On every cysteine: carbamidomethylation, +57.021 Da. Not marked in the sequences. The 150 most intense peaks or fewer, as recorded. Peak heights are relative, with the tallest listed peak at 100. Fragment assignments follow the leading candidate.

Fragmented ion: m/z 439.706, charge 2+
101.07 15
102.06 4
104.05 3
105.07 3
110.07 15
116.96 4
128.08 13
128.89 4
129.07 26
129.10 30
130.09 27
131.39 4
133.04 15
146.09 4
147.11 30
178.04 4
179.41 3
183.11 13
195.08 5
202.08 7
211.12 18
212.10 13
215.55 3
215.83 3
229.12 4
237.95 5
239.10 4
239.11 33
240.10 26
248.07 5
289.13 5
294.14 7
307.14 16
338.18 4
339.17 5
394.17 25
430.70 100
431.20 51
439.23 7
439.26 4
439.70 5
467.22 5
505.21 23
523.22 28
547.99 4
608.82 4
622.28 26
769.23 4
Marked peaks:
  101.07 a1
  102.06 imm E
  129.10 y1-H2O
  130.09 y1-NH3
  133.04 imm C(cam)
  147.11 y1
  229.12 int(VE)
  239.11 b2-H2O
  240.10 b2-NH3
  248.07 int(SC)
  289.13 y2-H2O
  307.14 y2
  338.18 b3-H2O
  339.17 b3-NH3
  394.17 y3
  430.70 precursor-H2O++
  431.20 precursor-H2O++ 13C
  439.70 precursor++
  467.22 b4-H2O
  505.21 y4-H2O
  523.22 y4
  622.28 y5
What it could be:
  QQVESCK	99%
PTMs: only the fixed ones
Monoisotopic mass: 877.3964 Da
Backbone bonds with an ion: 5 of 6
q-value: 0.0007
Neutral mass: 877.397 Da
Residues whose order the peaks leave open: none

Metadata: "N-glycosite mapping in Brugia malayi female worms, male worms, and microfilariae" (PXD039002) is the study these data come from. The origin of the sample is Brugia malayi. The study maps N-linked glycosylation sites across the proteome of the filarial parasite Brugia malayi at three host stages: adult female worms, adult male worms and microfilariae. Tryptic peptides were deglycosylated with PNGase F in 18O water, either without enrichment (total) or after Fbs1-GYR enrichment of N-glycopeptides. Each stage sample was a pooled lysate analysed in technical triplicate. Recorded for this sample: material: whole worms; time: adult female; treatment: PNGase F deglycosylation in 18O water; extract: total tryptic peptides (no enrichment). Peptides were generated by digestion with trypsin. Note that the data were acquired on Q Exactive with HCD fragmentation.